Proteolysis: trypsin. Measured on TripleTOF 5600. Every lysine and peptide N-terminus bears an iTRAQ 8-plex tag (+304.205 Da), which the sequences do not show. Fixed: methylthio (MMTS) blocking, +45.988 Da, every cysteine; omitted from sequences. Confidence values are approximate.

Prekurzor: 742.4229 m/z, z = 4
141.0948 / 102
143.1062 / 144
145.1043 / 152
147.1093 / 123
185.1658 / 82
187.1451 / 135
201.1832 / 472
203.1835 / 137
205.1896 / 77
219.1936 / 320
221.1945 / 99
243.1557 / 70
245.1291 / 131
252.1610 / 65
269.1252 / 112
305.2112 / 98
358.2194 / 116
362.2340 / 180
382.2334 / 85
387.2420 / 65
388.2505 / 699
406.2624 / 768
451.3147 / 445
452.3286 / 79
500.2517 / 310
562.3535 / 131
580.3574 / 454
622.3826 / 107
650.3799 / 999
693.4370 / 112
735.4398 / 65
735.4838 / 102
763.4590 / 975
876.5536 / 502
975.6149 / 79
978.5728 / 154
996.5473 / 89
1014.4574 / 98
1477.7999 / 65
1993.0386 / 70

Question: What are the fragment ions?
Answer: {"y(1)": 451.31, "y(2)": 580.36, "y(3)": 693.44, "y(6)": 978.57, "y(10)": 1477.80, "y(15)^2+": 996.55, "b(1)": 406.26, "b(3)": 650.38, "b(4)": 763.46, "b(5)": 876.55, "b(6)": 975.61, "y(2)-H2O": 562.35, "a(3)": 622.38, "internal PF": 245.13, "intact tag": 305.21}

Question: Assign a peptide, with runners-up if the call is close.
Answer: TPFLLVGTQIDLRDDPSTIEK
Certainty: 0.99
Alternatives: none

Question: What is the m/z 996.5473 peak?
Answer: The ion y(15)^2+ accounts for m/z 996.5473: the last 15 residues (GTQIDLRDDPSTIEK), charge 2+.

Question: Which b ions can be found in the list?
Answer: b1, b3, b4, b5 and b6.